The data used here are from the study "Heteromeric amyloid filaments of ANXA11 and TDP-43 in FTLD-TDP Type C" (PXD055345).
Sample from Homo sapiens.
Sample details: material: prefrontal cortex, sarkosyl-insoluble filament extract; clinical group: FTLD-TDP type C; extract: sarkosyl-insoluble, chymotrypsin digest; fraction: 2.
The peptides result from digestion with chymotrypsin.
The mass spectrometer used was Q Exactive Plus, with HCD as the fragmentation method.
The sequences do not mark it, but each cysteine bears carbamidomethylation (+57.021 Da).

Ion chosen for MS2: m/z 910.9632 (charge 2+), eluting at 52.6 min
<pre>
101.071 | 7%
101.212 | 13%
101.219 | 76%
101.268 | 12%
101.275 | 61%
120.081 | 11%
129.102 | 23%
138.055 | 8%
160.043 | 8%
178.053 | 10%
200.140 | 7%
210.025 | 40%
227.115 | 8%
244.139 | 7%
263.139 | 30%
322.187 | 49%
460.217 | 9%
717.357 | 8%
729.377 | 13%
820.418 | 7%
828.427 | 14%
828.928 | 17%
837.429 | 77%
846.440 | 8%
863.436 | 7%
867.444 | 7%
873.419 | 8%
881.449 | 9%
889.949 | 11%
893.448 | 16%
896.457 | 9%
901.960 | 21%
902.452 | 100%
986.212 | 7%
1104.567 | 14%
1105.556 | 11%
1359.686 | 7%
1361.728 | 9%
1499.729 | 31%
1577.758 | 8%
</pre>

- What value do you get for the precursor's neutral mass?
  Computed: 1819.912 Da. Method: (m/z − 1.00728) × 2.

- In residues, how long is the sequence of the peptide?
  Number of residues: 15.

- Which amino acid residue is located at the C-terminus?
  Phenylalanine [F].

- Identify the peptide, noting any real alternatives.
  SRSEKEQLQALNDRF
Confidence in the match: 0.99

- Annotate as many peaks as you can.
  parent-NH3^2	902.452
y2	322.187
b13	1499.729
parent-H2O^2	901.960
b14^2 13C	828.928
b14^2	828.427
y9	1104.567
immonium F	120.081
b4	460.217
y11	1361.728
b2-NH3	227.115
b6	717.357
y14^2	867.444
b2	244.139
immonium Q	101.071
y7	863.436